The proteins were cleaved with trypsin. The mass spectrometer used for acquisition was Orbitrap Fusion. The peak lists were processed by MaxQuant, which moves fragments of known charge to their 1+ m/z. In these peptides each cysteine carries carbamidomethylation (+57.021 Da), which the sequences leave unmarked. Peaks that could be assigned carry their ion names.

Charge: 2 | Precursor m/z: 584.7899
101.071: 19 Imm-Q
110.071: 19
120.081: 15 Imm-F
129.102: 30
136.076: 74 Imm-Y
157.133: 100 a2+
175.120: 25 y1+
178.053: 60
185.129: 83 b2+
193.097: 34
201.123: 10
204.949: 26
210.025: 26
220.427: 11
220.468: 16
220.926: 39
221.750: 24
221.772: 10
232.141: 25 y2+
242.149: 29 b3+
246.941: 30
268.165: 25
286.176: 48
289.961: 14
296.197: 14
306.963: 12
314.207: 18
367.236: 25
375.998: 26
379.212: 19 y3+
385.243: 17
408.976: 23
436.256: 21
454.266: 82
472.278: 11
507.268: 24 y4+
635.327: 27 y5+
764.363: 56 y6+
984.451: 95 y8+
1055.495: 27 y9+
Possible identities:
1) LAGYEQQFGR (near certain)
PTMs: none
Molecular formula: C52H77N15O16
Calculated mass: 1167.5673 Da
Mass error: -1.7 ppm
Share of listed intensity explained: 48%
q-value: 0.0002
Neutral mass: 1167.565 Da
Stretches of unproven order: none